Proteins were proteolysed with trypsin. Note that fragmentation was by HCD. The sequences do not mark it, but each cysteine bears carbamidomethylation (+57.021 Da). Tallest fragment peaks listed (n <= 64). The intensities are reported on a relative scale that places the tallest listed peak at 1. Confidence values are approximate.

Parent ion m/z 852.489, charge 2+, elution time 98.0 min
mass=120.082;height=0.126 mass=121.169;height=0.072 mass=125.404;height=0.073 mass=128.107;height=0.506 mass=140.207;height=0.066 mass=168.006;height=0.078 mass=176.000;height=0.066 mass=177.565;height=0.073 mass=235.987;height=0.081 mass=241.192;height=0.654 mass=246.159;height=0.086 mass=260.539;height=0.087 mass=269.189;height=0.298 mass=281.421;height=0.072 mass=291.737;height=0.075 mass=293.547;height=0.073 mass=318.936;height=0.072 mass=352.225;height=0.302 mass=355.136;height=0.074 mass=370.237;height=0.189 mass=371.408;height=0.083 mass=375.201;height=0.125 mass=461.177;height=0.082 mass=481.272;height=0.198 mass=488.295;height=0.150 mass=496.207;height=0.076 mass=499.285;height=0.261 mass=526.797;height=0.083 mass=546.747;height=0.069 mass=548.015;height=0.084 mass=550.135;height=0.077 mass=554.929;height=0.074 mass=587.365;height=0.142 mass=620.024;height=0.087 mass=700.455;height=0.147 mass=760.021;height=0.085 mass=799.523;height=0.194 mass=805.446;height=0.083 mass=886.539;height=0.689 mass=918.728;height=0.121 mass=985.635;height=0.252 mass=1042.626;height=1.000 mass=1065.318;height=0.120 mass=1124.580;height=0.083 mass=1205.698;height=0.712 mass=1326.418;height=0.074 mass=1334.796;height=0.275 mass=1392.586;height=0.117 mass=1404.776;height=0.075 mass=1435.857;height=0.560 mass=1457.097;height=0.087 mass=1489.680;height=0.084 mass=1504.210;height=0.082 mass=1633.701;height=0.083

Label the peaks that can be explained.
y2+ +AR	246.16
y3+ +E	375.20
y4+ +L	488.30
y5+ +V	587.37
y7+ +VL	799.52
y8+ +S	886.54
y10+ +GV	1042.63
y11+ +Y	1205.70
b2+ +(+42.01)-LL	269.19
b3+ +T	370.24
b4+ +E	499.29
b3-H2O+	352.23
b4-H2O+	481.27
a1+	128.11
a2+	241.19

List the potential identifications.
(+42.01)-LLTEYGVSVLVLEAR [very strong, 99%]

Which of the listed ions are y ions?
y2, y3, y4, y5, y7, y8, y10 and y11.

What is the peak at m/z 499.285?
m/z 499.285 is b4+: the first 4 residues (LLTE), charge 1+.

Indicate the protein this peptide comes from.
Amine oxidase [flavin-containing] A (MAOA, P21397), residues 31 to 45.

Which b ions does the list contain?
b2, b3 and b4.